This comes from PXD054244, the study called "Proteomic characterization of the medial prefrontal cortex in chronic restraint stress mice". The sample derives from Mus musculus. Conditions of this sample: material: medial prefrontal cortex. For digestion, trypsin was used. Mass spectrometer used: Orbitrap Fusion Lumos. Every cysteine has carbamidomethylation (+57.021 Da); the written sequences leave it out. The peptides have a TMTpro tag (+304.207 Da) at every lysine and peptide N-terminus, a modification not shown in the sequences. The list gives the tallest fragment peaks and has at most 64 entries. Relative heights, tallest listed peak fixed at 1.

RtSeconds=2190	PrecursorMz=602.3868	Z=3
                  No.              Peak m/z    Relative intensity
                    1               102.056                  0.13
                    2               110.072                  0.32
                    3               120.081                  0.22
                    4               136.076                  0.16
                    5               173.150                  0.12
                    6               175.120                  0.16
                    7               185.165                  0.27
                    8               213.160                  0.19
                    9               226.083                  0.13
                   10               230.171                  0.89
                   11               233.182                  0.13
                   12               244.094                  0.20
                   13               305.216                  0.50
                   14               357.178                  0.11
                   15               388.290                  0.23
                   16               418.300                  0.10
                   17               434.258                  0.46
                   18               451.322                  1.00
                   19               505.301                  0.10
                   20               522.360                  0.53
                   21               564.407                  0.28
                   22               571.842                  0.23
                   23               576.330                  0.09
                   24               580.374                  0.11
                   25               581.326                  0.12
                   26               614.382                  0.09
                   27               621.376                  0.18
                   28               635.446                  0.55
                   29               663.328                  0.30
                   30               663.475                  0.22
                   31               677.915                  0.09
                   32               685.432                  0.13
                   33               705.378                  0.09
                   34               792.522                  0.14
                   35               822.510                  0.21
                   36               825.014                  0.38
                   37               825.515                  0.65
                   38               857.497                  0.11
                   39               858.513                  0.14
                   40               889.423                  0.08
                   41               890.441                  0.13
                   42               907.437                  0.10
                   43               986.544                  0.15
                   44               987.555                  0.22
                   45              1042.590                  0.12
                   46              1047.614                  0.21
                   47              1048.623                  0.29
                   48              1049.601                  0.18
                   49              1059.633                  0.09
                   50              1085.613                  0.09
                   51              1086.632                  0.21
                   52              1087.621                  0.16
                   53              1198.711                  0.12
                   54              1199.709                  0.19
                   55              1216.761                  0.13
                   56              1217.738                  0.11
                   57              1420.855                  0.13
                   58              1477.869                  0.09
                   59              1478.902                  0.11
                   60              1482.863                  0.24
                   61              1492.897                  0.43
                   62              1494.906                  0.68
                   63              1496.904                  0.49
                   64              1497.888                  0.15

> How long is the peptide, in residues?
The peptide has 7 residues.

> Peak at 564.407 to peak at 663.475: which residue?
Observed 99.068, residue mass 99.068, matched to valine (V).

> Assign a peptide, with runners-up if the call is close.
{"EFKEVLK": "99%"}

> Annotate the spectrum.
451.32 is y1 +K, 564.41 is y2 +L, 663.48 is y3 +V, 792.52 is y4 +E, 434.26 is b1 +E, 581.33 is b2 +F, 571.84 is b4^2+ +KE, 621.38 is b5^2+ +V, 677.92 is b6^2+ +L, 102.06 is imm(E), 120.08 is imm(F), 305.22 is intact tag

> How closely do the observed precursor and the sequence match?
Since the calculated m/z is 602.3833, the error works out to +5.8 ppm.

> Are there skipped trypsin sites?
Yes: after K3 (1 in all).

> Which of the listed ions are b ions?
b1, b2, b4, b5 and b6.

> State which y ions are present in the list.
y1, y2, y3 and y4.